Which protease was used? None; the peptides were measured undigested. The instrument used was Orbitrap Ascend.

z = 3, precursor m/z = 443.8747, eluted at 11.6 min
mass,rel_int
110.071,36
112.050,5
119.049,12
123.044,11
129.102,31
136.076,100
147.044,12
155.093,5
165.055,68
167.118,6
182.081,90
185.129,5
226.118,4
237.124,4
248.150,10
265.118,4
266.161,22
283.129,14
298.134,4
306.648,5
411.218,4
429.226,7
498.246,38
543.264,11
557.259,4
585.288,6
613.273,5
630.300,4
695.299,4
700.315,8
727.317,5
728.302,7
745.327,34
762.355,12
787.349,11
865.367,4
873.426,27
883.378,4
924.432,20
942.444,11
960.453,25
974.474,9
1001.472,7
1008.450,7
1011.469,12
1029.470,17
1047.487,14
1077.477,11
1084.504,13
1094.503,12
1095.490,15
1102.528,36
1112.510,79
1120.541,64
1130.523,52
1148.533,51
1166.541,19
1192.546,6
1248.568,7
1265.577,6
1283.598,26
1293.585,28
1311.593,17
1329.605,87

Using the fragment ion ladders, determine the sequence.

The precursor has m/z 443.8747 and charge 3+, which gives a neutral mass of 1328.602 Da.

y ions read from the C-terminal end; the starting point is water plus a proton (19.018):
y1 182.081: +163.063 = Y
y2 283.129: +101.048 = T
y(n) 585.288: +302.159 = an unread stretch
y(n) 700.315: +115.027 = D
y(n) 787.349: +87.034 = S
y(n) 1192.546: +405.197 = an unread stretch
Beyond the last y ion, up to the whole peptide (MH+): 137.06 = H

b series | from N-terminus | start H+ (1.007):
b2 266.161: +265.154 = a gap that fits H + K (order open)
b3 429.226: +163.065 = Y
b4 543.264: +114.038 = N
b5 630.300: +87.036 = S
b6 745.327: +115.027 = D
b7 873.426: +128.099 = K
b8 960.453: +87.027 = S
b9 1047.487: +87.034 = S
b10 1148.533: +101.046 = T
From the last b ion to the whole peptide (MH+, less water): 163.07 = Y

Given the precursor mass, the b ion at 266.161 and the y ion at 1192.546 break bonds that are 128.09 apart: K

The match is the peptide HKYNSDKSSTY. Its calculated mass is 1328.600 Da.

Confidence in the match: firm, 99%
Peaks accounted for: 136.076 [imm Y] | 182.081 [y1] | 1329.605 [parent] | 1120.541 [a10] | 1130.523 [b10-H2O] | 1148.533 [b10] | 110.071 [imm H] | 745.327 [b6] | 873.426 [b7] | 960.453 [b8] | 266.161 [b2] | 1029.470 [b9-H2O] | 283.129 [y2] | 1047.487 [b9] | 543.264 [b4] | 942.444 [b8-H2O] | 787.349 [y7] | 248.150 [b2-H2O] | 700.315 [y6] | 429.226 [b3] | 728.302 [b6-NH3] | 585.288 [y5] | 1192.546 [y10] | 727.317 [b6-H2O] | 306.648 [b5-H2O++] | 613.273 [b5-NH3] | 883.378 [y8-H2O] | 630.300 [b5] | 411.218 [b3-H2O] | 265.118 [y2-H2O]